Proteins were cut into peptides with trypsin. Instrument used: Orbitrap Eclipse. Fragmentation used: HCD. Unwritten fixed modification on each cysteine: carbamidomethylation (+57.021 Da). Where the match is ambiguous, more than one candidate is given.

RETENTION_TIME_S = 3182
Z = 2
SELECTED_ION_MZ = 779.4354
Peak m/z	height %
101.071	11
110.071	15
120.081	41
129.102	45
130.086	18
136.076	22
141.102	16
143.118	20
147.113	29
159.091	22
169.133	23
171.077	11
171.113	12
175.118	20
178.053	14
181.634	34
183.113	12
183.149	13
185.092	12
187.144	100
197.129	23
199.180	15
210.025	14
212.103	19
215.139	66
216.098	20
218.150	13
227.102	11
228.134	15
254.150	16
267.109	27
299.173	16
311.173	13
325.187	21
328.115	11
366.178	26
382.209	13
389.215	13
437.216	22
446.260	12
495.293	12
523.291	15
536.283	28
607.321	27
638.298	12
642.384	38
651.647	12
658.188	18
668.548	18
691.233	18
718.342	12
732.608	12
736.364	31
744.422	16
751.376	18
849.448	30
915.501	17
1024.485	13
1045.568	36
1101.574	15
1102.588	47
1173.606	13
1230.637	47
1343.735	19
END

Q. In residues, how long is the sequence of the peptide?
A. Peptide length = 16 residues.

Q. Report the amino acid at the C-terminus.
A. Lysine (K).

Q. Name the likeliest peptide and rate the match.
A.
  TILGAGPVLEAFGNAK 99%

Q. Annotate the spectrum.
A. 147.113 y1 | 218.150 y2 | 389.215 y4 | 536.283 y5 | 607.321 y6 | 736.364 y7 | 849.448 y8 | 1045.568 y10 | 523.291 y10(2+) | 1102.588 y11 | 1230.637 y13 | 1343.735 y14 | 215.139 b2 | 129.102 y1-H2O | 130.086 y1-NH3 | 197.129 b2-H2O | 495.293 b6-H2O | 187.144 a2 | 143.118 int LG-CO | 171.113 int LG | 254.150 int GPV | 299.173 int LGAG | 325.187 int AGPV | 120.081 immonium F
Likely interfering peptide: NTLEWCLPVIDAK [z=2] - 216.098 b2 | 446.260 y4 | 642.384 y6 | 915.501 y8 | 1101.574 y9